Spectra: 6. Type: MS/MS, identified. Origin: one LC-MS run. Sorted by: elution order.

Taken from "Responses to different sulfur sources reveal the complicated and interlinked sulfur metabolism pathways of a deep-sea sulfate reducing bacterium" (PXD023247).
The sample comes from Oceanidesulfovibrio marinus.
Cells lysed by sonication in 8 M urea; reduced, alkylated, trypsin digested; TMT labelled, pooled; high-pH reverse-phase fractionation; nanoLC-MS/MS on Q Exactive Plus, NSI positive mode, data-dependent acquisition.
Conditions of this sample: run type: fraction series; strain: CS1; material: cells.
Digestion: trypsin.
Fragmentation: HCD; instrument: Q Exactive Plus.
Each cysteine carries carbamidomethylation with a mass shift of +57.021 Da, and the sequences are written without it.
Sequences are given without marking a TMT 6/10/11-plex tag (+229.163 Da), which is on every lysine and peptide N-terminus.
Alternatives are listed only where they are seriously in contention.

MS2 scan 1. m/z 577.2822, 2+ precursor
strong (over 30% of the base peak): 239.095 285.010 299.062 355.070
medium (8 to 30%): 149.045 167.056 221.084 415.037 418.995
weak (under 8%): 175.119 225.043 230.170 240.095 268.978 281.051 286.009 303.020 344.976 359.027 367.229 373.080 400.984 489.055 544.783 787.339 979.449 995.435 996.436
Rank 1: HYYGNDR
Confidence: probable
PTMs: only the fixed ones; Formula: C48[13C]4H73N14[15N]O15; Precursor error: -1.4 ppm; Bond coverage: 2 of 6; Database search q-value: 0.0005; Protein: Restriction endonuclease subunit R (E8L03_10900, A0ABX6NGR6); Protein's organism: Oceanidesulfovibrio marinus; Neutral mass: 1152.550 Da
Ion assignments: y1 at 175.12, intact tag at 230.17, b1 at 367.23, y6 at 787.34, b6 at 979.45

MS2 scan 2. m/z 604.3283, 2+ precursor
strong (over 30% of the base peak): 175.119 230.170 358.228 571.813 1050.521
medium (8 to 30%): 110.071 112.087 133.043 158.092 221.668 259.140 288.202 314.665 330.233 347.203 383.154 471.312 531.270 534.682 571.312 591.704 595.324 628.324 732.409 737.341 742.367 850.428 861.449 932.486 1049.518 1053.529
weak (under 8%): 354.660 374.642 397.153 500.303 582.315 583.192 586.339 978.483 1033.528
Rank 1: QLSSSEATR
Confidence: confident
PTMs: only the fixed ones; Formula: C46[13C]4H87N14[15N]O19; Precursor error: +1.1 ppm; Bond coverage: 6 of 8; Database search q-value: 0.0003; Protein: HDOD domain-containing protein (DQK91_00545, A0A6P1ZPL7); Protein's organism: Oceanidesulfovibrio marinus; Neutral mass: 1206.642 Da
Ion assignments: y1 at 175.12, intact tag at 230.17, b1 at 358.23, y3 at 347.20, b6 at 861.45, y8 at 850.43, precursor-18^2+ at 595.32, y2-17 at 259.14, y7 at 737.34, y1-17 at 158.09, b7 at 932.49, a1 at 330.23, b2 at 471.31, immonium R-17 at 112.09, b5 at 732.41, b8 at 1033.53

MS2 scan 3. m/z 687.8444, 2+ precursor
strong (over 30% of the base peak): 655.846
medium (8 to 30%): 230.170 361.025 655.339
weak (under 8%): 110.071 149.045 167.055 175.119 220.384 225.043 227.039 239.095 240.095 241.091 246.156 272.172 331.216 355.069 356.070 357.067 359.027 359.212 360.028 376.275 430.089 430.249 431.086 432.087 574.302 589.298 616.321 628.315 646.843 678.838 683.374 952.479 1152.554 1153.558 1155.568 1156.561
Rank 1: EAM(ox)DFCK
Confidence: probable
PTMs: oxidation on M3; Formula: C53[13C]8H97N11[15N]2O18S2; Precursor error: +1.3 ppm; Bond coverage: 4 of 6; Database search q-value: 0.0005; Protein: phosphoglycolate phosphatase (DQK91_12025, A0A6P1ZIB3); Protein's organism: Oceanidesulfovibrio marinus; Neutral mass: 1373.674 Da
Ion assignments: precursor-64^2+ at 655.85, intact tag at 230.17, y3 at 683.37, y1 at 376.28, b1 at 359.21, b4-64 at 628.32, precursor-18^2+ at 678.84, b2 at 430.25, a1 at 331.22, y6-64 at 952.48

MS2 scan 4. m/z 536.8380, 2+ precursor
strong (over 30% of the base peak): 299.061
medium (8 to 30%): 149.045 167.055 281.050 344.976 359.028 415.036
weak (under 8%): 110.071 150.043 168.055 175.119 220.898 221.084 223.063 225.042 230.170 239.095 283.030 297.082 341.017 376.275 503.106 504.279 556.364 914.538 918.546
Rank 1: GGLVLGTAR
Confidence: probable
PTMs: only the fixed ones; Formula: C44[13C]4H86N13[15N]O13; Precursor error: +1.0 ppm; Bond coverage: 2 of 8; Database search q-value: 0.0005; Neutral mass: 1071.661 Da
Ion assignments: y1 at 175.12, intact tag at 230.17, b4 at 556.36

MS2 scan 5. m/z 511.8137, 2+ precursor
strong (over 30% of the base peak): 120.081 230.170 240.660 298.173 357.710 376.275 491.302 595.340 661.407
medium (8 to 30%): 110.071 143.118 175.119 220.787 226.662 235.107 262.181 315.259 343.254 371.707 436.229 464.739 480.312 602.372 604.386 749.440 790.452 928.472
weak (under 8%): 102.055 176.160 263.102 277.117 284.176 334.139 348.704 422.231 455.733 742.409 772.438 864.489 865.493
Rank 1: STLAFVR
Confidence: probable
PTMs: only the fixed ones; Formula: C44[13C]4H80N11[15N]O12; Precursor error: +0.5 ppm; Bond coverage: 3 of 6; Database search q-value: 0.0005; Protein: Translocation protein TolB (DQK91_09460, A0A6P1ZGY7); Protein's organism: Oceanidesulfovibrio marinus; Neutral mass: 1021.613 Da
Ion assignments: immonium F at 120.08, intact tag at 230.17, y1 at 175.12, b4 at 602.37, b5 at 749.44
Looks chimeric with: IHDFEGIDK [z=3] - y1 at 376.28, b2 at 480.31, y2 at 491.30, b3 at 595.34, y3 at 604.39, y4 at 661.41, b4 at 742.41, y5 at 790.45, b6 at 928.47

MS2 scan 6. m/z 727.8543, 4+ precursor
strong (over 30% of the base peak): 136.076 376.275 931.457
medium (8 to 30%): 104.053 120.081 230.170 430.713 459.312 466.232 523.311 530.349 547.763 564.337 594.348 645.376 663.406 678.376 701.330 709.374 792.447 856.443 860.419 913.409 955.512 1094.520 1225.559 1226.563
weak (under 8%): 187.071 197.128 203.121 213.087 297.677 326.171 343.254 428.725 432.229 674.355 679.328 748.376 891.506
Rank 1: SDPGDPDICNLFPYHEVMTDK
Confidence: probable
PTMs: only the fixed ones; Formula: C122[13C]8H196N28[15N]2O41S2; Precursor error: +1.9 ppm; Bond coverage: 5 of 20; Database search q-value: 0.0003; Protein: Tryptophan--tRNA ligase (trpS, A0A6P1ZBC1); Protein's organism: Oceanidesulfovibrio marinus; Neutral mass: 2907.388 Da
Ion assignments: immonium Y at 136.08, y1 at 376.28, immonium M at 104.05, b5 at 701.33, immonium F at 120.08, intact tag at 230.17, b7 at 913.41, b2 at 432.23, internal PDI at 326.17, y10^2+ at 748.38
Looks chimeric with: LSDEADAYMVFDAM(ox)K [z=3] - y2 at 523.31, y3 at 594.35, b4 at 674.36, y4 at 709.37, y5 at 856.44, b6 at 860.42, b7 at 931.46, y6 at 955.51, b8 at 1094.52, b9 at 1225.56